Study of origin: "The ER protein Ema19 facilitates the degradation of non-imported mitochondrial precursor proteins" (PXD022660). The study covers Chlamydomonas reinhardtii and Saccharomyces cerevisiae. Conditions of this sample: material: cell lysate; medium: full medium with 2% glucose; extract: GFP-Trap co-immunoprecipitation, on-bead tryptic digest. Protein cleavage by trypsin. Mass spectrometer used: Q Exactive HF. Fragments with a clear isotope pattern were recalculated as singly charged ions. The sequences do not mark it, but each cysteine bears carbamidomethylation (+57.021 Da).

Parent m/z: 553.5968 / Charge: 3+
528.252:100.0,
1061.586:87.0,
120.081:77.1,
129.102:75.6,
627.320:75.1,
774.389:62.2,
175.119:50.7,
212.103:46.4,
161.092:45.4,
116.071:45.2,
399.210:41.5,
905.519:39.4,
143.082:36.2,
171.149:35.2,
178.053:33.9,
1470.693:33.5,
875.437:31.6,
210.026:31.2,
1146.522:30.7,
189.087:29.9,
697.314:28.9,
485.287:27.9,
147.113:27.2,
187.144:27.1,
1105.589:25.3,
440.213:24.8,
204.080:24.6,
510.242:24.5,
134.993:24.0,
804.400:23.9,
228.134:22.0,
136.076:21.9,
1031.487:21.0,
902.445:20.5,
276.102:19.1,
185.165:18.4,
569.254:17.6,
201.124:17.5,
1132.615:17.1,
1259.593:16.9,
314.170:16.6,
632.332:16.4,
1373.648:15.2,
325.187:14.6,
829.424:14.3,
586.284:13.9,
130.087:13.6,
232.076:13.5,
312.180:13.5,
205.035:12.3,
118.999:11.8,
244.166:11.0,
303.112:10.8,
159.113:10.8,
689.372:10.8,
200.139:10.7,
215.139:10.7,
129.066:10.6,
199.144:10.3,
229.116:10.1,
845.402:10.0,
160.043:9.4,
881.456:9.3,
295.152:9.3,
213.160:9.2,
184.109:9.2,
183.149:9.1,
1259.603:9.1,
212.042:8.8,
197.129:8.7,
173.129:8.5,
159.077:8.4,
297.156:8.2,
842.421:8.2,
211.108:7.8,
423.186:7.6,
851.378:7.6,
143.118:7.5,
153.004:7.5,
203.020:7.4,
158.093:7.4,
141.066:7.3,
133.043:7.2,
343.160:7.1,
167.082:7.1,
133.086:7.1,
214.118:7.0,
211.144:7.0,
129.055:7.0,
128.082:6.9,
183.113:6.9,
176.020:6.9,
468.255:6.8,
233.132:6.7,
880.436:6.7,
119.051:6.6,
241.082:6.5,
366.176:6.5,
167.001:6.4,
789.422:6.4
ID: STPNLDEQFVESHR
Assignment confidence: almost certain
Calculated monoisotopic mass: 1657.7696 Da; Error: -0.6 ppm; Matched intensity: 38%; From protein: Post-transcriptional regulator MKT1 (MKT1, P40850); Location: 778-791
Explained peaks:
ion	m/z
immonium F	120.08
y1-NH3	158.09
a2	161.09
y1	175.12
b2	189.09
y2-NH3	295.15
y2	312.18
internal-PNL	325.19
internal-NLD	343.16
y3	399.21
internal-PNLD	440.21
y4-H2O	510.24
y4	528.25
internal-PNLDE	569.25
y5	627.32
internal-PNLDEQ	697.31
y6	774.39
y7	902.45
y8	1031.49
y9	1146.52
y10	1259.60
y11	1373.65
y12	1470.69